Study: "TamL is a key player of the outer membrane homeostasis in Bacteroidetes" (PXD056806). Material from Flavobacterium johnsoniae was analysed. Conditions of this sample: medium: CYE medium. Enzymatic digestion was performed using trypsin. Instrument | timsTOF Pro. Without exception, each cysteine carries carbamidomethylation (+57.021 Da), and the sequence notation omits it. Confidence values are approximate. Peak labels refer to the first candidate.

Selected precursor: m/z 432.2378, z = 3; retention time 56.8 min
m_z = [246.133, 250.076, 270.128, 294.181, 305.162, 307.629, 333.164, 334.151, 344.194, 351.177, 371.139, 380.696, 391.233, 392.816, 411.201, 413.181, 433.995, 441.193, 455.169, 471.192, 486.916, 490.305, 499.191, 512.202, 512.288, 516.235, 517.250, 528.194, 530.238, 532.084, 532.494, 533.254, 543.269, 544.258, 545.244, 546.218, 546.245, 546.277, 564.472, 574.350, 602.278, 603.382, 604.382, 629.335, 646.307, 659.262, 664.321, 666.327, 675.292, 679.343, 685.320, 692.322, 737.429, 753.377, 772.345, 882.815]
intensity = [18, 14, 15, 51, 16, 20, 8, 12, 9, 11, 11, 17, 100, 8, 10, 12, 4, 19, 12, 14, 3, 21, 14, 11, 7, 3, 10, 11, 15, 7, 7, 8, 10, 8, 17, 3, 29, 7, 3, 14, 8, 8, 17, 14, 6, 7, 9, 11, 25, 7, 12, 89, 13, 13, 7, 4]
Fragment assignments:
294.181  y2
344.194  internal-VPF
391.233  y3
490.305  y4
545.244  b5
603.382  y5
664.321  a6
675.292  b6-NH3
692.322  b6
Assignment: MKGNNFIVPFK
Assignment confidence: very high, 99%
Could also be: n/a
Modifications: none | Calculated monoisotopic mass: 1293.6904 Da | Explained intensity: 39% | Bond coverage: 5 of 10 | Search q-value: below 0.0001 | From protein: TonB-linked outer membrane protein, SusC/RagA family (SAMN05444388_12128, A0A1M5VZ16) | Taxon: Flavobacterium johnsoniae | Precursor neutral mass: 1293.692 Da | Residues the ladder does not order: M1-N5, F10-K11